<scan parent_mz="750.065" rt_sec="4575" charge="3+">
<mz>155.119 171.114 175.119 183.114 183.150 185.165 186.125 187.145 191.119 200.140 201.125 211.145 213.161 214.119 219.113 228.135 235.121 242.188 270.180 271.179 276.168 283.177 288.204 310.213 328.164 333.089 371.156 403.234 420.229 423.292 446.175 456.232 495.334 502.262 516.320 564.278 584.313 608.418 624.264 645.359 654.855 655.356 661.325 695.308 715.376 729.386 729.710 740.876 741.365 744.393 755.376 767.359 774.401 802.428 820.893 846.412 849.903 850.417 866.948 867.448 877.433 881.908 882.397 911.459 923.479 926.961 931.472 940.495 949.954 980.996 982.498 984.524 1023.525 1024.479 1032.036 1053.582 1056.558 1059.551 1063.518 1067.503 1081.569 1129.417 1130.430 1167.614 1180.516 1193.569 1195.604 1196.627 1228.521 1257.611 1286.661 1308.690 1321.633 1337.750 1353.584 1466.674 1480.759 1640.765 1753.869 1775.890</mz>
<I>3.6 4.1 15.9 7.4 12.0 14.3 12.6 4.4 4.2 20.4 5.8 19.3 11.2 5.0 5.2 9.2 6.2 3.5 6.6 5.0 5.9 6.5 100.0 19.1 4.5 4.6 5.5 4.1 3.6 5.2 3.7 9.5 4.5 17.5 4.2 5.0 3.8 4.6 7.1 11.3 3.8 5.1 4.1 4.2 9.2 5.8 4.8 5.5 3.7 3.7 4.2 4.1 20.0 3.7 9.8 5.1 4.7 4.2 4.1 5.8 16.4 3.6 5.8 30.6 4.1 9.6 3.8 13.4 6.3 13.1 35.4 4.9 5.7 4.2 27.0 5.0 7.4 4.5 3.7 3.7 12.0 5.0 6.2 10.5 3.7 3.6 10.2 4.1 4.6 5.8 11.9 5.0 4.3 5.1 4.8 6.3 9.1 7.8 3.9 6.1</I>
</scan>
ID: [+57.0215]-KPLVLC[+57.0215]GDLNVAHEEIDLR
Certainty: more likely than not
Lower-ranked matches: K[+57.0215]PLVLC[+57.0215]GDLNVAHEEIDLR, less likely
Protein: DNA repair nuclease/redox regulator APEX1 (APEX1, P27695)
Explained peaks (best match):
| m/z | ion |
|---|---|
| 175.119 | y(1) |
| 288.204 | y(2) |
| 403.234 | y(3) |
| 516.320 | y(4) |
| 645.359 | y(5) |
| 774.401 | y(6) |
| 911.459 | y(7) |
| 456.232 | y(7)++ |
| 982.498 | y(8) |
| 1081.569 | y(9) |
| 1195.604 | y(10) |
| 1308.690 | y(11) |
| 654.855 | y(11)++ |
| 1480.759 | y(13) |
| 740.876 | y(13)++ |
| 1640.765 | y(14) |
| 820.893 | y(14)++ |
| 1753.869 | y(15) |
| 877.433 | y(15)++ |
| 926.961 | y(16)++ |
| 1032.036 | y(18)++ |
| 186.125 | b(1) |
| 283.177 | b(2) |
| 495.334 | b(4) |
| 608.418 | b(5) |
| 940.495 | b(8) |
| 1053.582 | b(9) |
| 1167.614 | b(10) |
| 584.313 | b(10)++ |
| 1337.750 | b(12) |
| 802.428 | b(14)++ |
| 866.948 | b(15)++ |
| 923.479 | b(16)++ |
| 980.996 | b(17)++ |
| 271.179 | y(2)-NH3 |
| 1023.525 | y(18)-NH3++ |
| 729.386 | b(13)-NH3++ |
| 744.393 | parent-NH3+++ |
| 171.114 | VA internal |
| 183.150 | PL-CO internal |
| 185.165 | LV-CO internal |
| 200.140 | LN-CO internal |
| 211.145 | PL internal |
| 213.161 | LV internal |
| 214.119 | NV internal |
| 228.135 | LN internal |
| 310.213 | PLV internal |
| 333.089 | C[+57.0215]GD internal |
| 446.175 | LC[+57.0215]GD internal |
| 655.356 | y(11)++ M+1 |
| 867.448 | b(15)++ M+1 |

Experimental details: The sample material stems from Homo sapiens. Conditions of this sample: time: 7 h; method: label-free. The digest was prepared with trypsin. The method of fragmentation was HCD.